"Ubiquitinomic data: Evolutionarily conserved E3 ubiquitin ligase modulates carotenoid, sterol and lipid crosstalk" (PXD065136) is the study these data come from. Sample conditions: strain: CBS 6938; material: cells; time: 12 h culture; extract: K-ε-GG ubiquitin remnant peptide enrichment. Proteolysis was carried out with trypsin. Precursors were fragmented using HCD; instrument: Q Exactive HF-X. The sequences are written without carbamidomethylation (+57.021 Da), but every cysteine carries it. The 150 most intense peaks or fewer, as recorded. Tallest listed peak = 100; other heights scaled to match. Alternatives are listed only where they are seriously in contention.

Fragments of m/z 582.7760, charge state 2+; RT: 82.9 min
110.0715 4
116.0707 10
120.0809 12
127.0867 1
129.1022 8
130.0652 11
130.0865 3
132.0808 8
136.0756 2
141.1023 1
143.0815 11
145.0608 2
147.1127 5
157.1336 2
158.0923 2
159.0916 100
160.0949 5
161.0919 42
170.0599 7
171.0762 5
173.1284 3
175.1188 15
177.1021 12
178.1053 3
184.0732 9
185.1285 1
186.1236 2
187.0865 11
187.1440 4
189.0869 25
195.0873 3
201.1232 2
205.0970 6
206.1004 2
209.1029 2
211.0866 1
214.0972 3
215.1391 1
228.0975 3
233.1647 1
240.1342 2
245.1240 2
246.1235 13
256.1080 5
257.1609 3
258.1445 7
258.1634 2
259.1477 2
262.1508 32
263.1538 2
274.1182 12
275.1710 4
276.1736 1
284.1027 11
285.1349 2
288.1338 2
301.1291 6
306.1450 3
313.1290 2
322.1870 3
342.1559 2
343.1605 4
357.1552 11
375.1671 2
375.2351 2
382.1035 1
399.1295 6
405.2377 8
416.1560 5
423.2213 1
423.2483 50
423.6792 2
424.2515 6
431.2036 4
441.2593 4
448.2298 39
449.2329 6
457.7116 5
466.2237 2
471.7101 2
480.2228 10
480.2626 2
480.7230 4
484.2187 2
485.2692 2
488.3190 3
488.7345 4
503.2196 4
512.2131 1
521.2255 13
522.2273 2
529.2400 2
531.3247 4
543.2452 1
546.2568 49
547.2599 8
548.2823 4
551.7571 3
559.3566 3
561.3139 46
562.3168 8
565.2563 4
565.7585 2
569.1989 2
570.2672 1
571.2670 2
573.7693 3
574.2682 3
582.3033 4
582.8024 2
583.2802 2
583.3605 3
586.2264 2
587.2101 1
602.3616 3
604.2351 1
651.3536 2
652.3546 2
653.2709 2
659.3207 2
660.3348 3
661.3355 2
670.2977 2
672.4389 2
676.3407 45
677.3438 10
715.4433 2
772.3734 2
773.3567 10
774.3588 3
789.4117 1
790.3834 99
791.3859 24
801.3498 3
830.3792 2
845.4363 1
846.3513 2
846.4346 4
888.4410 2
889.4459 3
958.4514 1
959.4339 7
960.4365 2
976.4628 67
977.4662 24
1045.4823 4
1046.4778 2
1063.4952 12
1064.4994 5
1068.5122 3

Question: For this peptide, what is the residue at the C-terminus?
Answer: R (arginine).

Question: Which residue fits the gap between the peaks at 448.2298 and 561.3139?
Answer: The residue matching the gap of 113.0841 is leucine or isoleucine (L/I), residue mass 113.0841.

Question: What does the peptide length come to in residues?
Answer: Its length is 9 residues.

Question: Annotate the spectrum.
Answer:
  158.0923 y1-NH3
  159.0916 imm W
  160.0949 imm W isotope
  161.0919 a2
  171.0762 b2-H2O
  175.1188 y1
  189.0869 b2
  245.1240 y2-NH3
  246.1235 internal SW-CO
  256.1080 internal SW-H2O
  262.1508 y2
  263.1538 y2 isotope
  274.1182 internal SW
  301.1291 internal WN
  343.1605 internal NDL
  357.1552 b3-H2O
  375.1671 b3
  416.1560 internal WND
  431.2036 y3-NH3
  448.2298 y3
  449.2329 y3 isotope
  480.2228 y7-NH3++
  480.7230 y7-NH3++ isotope
  488.7345 y7++
  529.2400 internal WNDL
  561.3139 y4
  562.3168 y4 isotope
  573.7693 prec-H2O++
  574.2682 prec-H2O++ isotope
  586.2264 b5-H2O
  587.2101 b5-NH3
  604.2351 b5
  659.3207 y5-NH3
  676.3407 y5
  677.3438 y5 isotope
  772.3734 y6-H2O
  773.3567 y6-NH3
  774.3588 y6-NH3 isotope
  790.3834 y6
  791.3859 y6 isotope
  958.4514 y7-H2O
  959.4339 y7-NH3
  960.4365 y7-NH3 isotope
  976.4628 y7
  977.4662 y7 isotope
  1045.4823 y8-H2O
  1046.4778 y8-H2O isotope
  1063.4952 y8
  1064.4994 y8 isotope

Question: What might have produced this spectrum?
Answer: TSWNDLWSR (99%)

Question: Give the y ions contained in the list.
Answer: y1, y2, y3, y4, y5, y6, y7 and y8.

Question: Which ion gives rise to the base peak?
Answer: m/z 159.0916 is imm W: the immonium ion of tryptophan.

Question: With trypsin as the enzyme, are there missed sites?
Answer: The peptide contains none.